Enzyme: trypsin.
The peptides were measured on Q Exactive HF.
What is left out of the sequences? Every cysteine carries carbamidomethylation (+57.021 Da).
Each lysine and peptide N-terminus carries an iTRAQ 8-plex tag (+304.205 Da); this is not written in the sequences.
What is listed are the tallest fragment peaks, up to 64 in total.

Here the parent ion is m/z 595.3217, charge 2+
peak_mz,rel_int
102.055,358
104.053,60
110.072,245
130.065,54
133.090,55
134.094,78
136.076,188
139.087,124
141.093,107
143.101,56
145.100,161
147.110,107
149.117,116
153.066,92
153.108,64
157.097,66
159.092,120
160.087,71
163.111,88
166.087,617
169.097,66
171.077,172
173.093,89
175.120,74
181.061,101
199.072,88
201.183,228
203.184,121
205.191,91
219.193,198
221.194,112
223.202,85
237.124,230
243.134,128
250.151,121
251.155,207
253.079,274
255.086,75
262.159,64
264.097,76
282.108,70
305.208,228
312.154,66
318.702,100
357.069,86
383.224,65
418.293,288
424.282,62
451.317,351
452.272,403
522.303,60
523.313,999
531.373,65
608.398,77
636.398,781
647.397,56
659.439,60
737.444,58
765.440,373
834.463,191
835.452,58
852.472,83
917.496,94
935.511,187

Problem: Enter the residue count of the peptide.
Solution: Residues: 8.

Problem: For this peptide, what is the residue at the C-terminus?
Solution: It is phenylalanine (F).

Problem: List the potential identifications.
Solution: FALESTAF, probability 99%

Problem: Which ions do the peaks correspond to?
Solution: 166.087 is y1 +F; 237.124 is y2 +A; 452.272 is b1 +F; 523.313 is b2 +A; 636.398 is b3 +L; 765.440 is b4 +E; 852.472 is b5 +S; 834.463 is b5-H2O; 935.511 is b6-H2O; 424.282 is a1; 608.398 is a3; 737.444 is a4; 102.055 is immonium E; 305.208 is cleaved tag